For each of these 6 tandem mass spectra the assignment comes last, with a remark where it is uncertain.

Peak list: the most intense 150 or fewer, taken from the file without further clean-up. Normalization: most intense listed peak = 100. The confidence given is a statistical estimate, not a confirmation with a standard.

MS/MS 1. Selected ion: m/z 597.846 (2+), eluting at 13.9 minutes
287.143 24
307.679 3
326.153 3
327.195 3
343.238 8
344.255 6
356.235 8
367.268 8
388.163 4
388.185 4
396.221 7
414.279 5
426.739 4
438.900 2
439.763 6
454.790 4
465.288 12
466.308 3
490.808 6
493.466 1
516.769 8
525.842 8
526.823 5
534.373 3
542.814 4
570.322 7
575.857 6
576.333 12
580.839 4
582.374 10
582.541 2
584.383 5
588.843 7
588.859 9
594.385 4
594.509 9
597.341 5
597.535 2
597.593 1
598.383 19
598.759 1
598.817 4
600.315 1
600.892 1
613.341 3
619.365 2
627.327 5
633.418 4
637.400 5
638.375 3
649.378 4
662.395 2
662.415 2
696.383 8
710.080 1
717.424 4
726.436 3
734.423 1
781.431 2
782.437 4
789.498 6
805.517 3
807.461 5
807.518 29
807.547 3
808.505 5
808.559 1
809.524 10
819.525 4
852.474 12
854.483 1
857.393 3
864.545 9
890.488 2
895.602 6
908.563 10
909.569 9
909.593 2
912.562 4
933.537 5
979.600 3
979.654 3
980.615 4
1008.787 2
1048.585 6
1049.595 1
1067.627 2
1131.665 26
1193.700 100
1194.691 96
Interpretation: [+57.0215]-SAATPKPAAPVK
Estimated probability: 60%
Assignments: 807.518 -> y(8), 287.143 -> b(3), 852.474 -> b(9), 582.374 -> y(6), 908.563 -> y(9), 909.569 -> y(9) M+1, 343.238 -> y(3), 588.843 -> precursor-H2O²⁺, 1048.585 -> b(11), 414.279 -> y(4), 388.185 -> b(4), 454.790 -> y(9)²⁺, 426.739 -> b(9)²⁺, 613.341 -> b(6), 979.600 -> y(10), 781.431 -> b(8), 1049.595 -> b(11) M+1

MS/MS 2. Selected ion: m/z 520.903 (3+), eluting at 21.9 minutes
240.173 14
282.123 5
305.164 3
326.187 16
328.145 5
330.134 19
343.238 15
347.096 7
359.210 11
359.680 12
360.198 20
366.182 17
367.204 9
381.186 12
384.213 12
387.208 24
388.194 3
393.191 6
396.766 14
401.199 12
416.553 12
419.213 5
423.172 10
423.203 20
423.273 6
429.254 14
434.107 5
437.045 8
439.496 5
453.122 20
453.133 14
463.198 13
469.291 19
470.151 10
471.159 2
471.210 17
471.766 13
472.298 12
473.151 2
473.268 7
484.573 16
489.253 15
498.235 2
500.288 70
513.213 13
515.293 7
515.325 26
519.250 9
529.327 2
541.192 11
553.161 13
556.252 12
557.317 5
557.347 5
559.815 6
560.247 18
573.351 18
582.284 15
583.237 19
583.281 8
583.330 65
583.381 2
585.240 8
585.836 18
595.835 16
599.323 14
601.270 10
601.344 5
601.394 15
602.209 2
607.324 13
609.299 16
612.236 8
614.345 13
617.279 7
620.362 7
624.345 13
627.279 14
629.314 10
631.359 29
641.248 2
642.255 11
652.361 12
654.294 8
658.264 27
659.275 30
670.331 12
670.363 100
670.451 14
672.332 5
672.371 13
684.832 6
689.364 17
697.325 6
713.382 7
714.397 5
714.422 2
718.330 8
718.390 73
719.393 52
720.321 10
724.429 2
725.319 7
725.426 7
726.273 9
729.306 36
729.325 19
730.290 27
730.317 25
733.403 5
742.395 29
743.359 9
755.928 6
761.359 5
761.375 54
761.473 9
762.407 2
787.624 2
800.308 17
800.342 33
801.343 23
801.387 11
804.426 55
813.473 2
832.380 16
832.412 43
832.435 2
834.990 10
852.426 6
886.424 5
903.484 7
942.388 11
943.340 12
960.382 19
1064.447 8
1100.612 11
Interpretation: RTEITC[+57.0215]AAC[+57.0215]DGHLG
Estimated probability: 90%
Explained intensity: 24% | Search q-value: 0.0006
Assignments: 500.288 -> b(4), 583.330 -> b(5)-H2O, 761.375 -> b(6), 832.412 -> b(7), 729.306 -> y(7), 800.342 -> y(8), 658.264 -> y(6), 387.208 -> b(3), 801.343 -> y(8) M+1, 423.203 -> internal DGHL, 960.382 -> y(9), 326.187 -> y(3), 381.186 -> b(6)²⁺, 359.210 -> a(3), 470.151 -> internal C[+57.0215]DGH, 743.359 -> b(6)-H2O, 601.344 -> b(5), 886.424 -> b(8)-NH3, 498.235 -> y(5), 471.159 -> internal C[+57.0215]DGH M+1

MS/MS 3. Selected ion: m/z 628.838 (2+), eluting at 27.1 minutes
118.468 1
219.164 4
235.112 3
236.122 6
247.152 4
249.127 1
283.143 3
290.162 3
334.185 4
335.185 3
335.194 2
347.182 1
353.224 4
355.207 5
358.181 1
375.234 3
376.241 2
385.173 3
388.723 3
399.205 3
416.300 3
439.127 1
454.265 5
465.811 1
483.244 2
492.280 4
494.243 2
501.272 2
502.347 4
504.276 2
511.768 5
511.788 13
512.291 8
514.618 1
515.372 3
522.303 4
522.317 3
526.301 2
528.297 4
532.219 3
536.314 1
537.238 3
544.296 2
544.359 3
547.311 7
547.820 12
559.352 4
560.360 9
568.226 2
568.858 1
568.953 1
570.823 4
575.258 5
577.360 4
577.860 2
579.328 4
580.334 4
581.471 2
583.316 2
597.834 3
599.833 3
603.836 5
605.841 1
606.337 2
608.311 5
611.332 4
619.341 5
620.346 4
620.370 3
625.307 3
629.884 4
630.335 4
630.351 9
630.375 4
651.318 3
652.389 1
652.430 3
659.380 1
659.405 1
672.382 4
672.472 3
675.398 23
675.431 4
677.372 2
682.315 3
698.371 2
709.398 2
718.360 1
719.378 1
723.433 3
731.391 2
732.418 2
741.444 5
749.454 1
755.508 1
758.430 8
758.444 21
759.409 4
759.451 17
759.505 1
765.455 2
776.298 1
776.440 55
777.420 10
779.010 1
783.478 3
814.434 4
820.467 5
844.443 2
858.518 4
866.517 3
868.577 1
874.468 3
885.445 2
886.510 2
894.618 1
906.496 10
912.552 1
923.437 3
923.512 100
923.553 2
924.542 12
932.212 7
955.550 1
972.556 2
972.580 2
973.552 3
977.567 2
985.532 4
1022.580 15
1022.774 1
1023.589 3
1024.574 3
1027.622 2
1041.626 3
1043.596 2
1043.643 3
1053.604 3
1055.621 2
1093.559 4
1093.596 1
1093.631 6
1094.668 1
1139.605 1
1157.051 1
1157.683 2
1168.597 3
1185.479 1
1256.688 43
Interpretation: YAVFTDK[+57.0215]SIR
Estimated probability: 75%
Assignments: 923.512 -> y(7), 776.440 -> y(6), 1256.688 -> precursor, 675.398 -> y(5), 1022.580 -> y(8), 511.788 -> y(8)²⁺, 906.496 -> y(7)-NH3, 560.360 -> y(4), 512.291 -> y(8)²⁺ M+1, 758.430 -> y(6)-H2O, 547.311 -> y(9)²⁺, 1093.631 -> y(9), 759.409 -> y(6)-NH3, 334.185 -> b(3), 388.723 -> y(6)²⁺, 375.234 -> y(3), 235.112 -> b(2), 1023.589 -> y(8) M+1, 501.272 -> internal DK[+57.0215]SI

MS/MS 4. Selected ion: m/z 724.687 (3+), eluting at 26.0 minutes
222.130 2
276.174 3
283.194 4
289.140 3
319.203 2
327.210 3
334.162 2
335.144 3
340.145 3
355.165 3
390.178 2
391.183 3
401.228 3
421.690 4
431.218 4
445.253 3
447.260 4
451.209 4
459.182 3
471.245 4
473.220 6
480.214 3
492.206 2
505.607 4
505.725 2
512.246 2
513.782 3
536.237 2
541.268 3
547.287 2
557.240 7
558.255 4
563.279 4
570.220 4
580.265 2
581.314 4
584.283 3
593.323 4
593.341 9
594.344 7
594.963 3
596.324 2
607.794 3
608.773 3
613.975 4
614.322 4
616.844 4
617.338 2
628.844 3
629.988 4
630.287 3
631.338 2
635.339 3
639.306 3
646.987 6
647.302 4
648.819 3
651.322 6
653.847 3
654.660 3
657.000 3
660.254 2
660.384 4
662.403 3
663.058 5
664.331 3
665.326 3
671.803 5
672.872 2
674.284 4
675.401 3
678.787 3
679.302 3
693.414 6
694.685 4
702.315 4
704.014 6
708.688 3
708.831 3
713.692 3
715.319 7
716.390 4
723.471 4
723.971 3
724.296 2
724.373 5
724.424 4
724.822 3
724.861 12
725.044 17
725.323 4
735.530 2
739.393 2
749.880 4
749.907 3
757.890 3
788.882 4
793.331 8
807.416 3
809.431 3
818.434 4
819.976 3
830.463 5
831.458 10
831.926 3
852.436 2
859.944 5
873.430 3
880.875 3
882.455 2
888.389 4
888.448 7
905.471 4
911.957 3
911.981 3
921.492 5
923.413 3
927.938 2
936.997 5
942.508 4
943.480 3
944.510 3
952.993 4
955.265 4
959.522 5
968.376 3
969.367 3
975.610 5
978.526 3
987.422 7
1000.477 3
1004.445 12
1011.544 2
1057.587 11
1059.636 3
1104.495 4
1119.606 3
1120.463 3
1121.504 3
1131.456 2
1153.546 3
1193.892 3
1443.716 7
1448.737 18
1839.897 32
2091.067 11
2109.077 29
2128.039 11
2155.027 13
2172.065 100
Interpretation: [+57.0215]-FQGM[+15.9949]HGQQQVQHVFQTAK
Estimated probability: 35%
Assignments: 2172.065 -> precursor, 1839.897 -> y(16), 1057.587 -> y(9), 987.422 -> b(8), 473.220 -> b(4)-CH4SO, 671.803 -> b(11)²⁺, 830.463 -> y(7), 447.260 -> y(4), 593.323 -> y(10)²⁺, 818.434 -> y(14)²⁺, 613.975 -> y(16)³⁺, 674.284 -> b(5), 749.880 -> y(13)²⁺, 471.245 -> y(8)-NH3²⁺, 675.401 -> y(6)-H2O, 594.963 -> y(15)³⁺, 911.957 -> y(16)-NH3²⁺, 809.431 -> y(14)-H2O²⁺, 923.413 -> b(8)-CH4SO, 390.178 -> b(3), 319.203 -> y(3)

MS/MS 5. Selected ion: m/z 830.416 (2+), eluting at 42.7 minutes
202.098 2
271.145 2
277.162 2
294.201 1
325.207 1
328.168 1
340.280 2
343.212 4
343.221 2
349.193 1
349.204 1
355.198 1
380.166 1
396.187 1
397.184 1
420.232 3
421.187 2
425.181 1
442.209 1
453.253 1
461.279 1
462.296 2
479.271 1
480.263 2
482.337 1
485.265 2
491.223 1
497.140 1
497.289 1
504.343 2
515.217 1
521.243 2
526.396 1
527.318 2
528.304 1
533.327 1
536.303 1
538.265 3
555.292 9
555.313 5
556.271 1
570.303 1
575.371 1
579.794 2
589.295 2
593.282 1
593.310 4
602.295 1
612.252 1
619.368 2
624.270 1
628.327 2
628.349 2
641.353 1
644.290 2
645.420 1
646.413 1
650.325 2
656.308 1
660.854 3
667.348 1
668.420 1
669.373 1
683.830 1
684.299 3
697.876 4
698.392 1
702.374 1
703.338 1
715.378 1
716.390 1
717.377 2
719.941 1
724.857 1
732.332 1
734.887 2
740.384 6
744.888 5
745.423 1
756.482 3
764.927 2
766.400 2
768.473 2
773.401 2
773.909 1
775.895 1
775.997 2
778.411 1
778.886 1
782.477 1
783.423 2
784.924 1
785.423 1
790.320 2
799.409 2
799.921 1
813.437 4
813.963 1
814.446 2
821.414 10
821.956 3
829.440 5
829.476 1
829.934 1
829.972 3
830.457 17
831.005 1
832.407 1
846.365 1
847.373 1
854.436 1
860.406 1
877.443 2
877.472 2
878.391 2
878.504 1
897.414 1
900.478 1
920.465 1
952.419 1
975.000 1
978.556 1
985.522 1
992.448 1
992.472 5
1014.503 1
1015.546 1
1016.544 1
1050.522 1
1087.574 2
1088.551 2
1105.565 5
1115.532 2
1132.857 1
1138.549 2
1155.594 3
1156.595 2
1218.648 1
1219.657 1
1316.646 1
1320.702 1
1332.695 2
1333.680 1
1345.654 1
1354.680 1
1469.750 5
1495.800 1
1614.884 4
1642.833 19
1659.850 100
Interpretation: [+57.0215]-GGGVNLIDHFNGQFK
Estimated probability: 35%
Assignments: 1659.850 -> precursor, 821.414 -> precursor-H2O²⁺, 555.292 -> b(6), 740.384 -> y(6), 744.888 -> y(13)²⁺, 1105.565 -> y(9), 593.310 -> y(5), 538.265 -> b(6)-NH3, 877.443 -> y(7), 1332.695 -> y(11), 277.162 -> y(2)-NH3, 773.401 -> y(14)²⁺, 328.168 -> b(4), 716.390 -> y(12)²⁺, 683.830 -> b(13)²⁺, 442.209 -> b(5), 992.448 -> y(8), 479.271 -> y(4), 773.909 -> y(14)²⁺ M+1, 920.465 -> b(9), 425.181 -> b(5)-NH3, 1050.522 -> b(10)-NH3, 860.406 -> y(7)-NH3, 1218.648 -> y(10)

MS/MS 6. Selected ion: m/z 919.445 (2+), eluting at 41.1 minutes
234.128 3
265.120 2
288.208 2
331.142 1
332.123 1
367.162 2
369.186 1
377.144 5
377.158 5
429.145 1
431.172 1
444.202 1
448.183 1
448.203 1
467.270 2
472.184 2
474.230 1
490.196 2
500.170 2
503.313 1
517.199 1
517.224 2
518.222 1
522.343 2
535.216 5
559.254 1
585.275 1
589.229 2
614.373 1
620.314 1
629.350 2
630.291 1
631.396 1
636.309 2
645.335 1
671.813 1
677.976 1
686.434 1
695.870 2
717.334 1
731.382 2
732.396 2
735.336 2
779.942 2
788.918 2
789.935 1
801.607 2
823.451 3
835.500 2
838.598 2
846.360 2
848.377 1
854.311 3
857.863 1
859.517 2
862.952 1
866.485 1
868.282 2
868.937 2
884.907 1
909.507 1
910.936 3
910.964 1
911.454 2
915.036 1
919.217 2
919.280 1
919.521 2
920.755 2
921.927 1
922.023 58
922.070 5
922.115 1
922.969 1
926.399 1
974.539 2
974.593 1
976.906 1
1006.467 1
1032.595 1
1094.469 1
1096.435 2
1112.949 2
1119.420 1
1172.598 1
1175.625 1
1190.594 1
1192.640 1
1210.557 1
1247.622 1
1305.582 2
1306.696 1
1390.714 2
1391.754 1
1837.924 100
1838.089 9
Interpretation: [+57.0215]-GFDASLSEDDIKNTLR
Estimated probability: 35%
Assignments: 535.216 -> b(5), 377.144 -> b(3), 234.128 -> a(2), 910.936 -> precursor-NH3²⁺, 731.382 -> y(13)²⁺, 695.870 -> y(12)²⁺, 846.360 -> b(8)-H2O, 859.517 -> y(7), 735.336 -> b(7), 1390.714 -> y(12), 974.539 -> y(8), 288.208 -> y(2), 630.291 -> b(6)-H2O, 448.183 -> b(4), 631.396 -> y(5), 614.373 -> y(5)-NH3, 1172.598 -> y(10)-H2O, 517.199 -> b(5)-H2O, 717.334 -> b(7)-H2O, 1190.594 -> y(10)

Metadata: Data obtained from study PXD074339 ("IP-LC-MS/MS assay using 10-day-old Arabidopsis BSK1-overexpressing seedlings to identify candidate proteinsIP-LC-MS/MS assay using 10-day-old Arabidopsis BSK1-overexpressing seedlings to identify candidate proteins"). Derived from Arabidopsis thaliana. The sample: material: seedlings; time: 10 days; extract: anti-GFP immunoprecipitation. The digest was prepared with trypsin. The instrument was timsTOF Pro, and the fragmentation method was CID.